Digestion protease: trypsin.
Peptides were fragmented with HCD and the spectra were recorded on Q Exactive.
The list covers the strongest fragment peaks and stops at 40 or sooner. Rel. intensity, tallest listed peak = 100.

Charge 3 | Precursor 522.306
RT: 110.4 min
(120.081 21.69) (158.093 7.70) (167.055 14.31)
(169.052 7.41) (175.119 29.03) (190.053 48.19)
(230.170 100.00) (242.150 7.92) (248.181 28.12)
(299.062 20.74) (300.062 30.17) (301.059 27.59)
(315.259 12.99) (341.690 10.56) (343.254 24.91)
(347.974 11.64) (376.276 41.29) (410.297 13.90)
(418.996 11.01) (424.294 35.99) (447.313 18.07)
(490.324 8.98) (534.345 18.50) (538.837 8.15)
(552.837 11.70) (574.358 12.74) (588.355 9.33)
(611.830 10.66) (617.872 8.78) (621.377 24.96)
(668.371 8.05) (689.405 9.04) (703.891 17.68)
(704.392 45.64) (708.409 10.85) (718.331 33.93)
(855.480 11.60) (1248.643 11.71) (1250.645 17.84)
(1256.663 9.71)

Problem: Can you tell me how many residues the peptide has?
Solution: The peptide has 9 residues.

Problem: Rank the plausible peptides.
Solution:
  [TMT6plex]-LFK[TMT6plex]PC[Carbamidomethyl]ASQR	99%

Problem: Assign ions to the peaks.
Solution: Imm-F = 120.081; y1-NH3 = 158.093; y1 = 175.119; whole tag = 230.170; a1 = 315.259; b1 = 343.254; b3²⁺ = 424.294; b2 = 490.324; b5²⁺ = 552.837; b6²⁺ = 588.355; y8²⁺ = 611.830; y6 = 718.331

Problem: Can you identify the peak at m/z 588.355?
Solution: m/z 588.355 corresponds to b6²⁺, i.e. the first 6 residues (LFKPCA), charge 2+.

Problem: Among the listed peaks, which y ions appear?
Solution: y1, y6 and y8.